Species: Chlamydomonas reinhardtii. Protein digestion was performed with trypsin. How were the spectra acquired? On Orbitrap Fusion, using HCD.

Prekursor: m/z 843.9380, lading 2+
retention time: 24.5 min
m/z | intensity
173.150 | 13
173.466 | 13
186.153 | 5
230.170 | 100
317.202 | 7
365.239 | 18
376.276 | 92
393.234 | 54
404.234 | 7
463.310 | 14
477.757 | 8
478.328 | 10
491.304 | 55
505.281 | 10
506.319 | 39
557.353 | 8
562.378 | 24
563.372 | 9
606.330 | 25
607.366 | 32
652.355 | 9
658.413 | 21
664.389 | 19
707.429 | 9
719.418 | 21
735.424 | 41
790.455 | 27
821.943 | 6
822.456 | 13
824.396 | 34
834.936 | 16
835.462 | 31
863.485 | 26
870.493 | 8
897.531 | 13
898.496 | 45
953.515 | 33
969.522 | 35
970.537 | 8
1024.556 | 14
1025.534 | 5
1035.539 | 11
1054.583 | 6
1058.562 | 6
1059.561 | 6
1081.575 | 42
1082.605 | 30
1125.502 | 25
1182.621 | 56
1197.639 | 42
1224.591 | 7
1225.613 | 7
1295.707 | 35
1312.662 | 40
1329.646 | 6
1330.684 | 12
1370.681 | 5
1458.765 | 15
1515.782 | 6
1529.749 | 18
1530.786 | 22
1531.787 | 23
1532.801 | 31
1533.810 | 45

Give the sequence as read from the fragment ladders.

With m/z 843.9380 and charge 2+, the precursor has a neutral mass of 1685.861 Da.

y ions in order from the C-terminus, measured from water plus a proton (19.018):
y1 376.276: +357.258 = K(+229.16)
y2 463.310: +87.034 = S
y3 562.378: +99.068 = V
y5 863.485: +301.107 = a gap (could be D + W, in either order)
y7 1035.539: +172.054 = a gap (could be D + G, in either order)
y8 1182.621: +147.082 = F
y10 1370.681: +188.060 = a gap (could be G + M, or S + T, in either order)
From the last y ion to the intact peptide (MH+): 316.19 = S with the terminal +229.16

The b series is read from the N-terminus and starts from a proton (1.007):
b1 317.202: +316.195 = S with the terminal +229.16
b2 404.234: +87.032 = S
b3 505.281: +101.047 = T
b4 652.355: +147.074 = F
b6 824.396: +172.041 = a gap (could be D + G, in either order)
b8 1125.502: +301.106 = a gap (could be D + W, in either order)
Difference between MH+ less water and the last b ion: 543.36 = a gap (could be K(+229.16) + W, in either order)

What the steps support is [TMT6plex]-SSTF<172.041><301.106>VSK[TMT6plex]; they leave the rest open.

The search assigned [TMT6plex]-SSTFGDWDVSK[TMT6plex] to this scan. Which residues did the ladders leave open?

- GD: calculated 172.048, observed 172.041
- WD: calculated 301.106, observed 301.106
Peptide mass: 1685.867 Da (calculated).

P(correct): 99%
Assigned peaks:
mz,ion
230.17,tag ion
317.20,b1+
376.28,y1+
404.23,b2+
463.31,y2+
505.28,b3+
562.38,y3+
652.36,b4+
824.40,b6+
834.94,p-H2O++
863.49,y5+
1035.54,y7+
1125.50,b8+
1182.62,y8+
1224.59,b9+
1370.68,y10+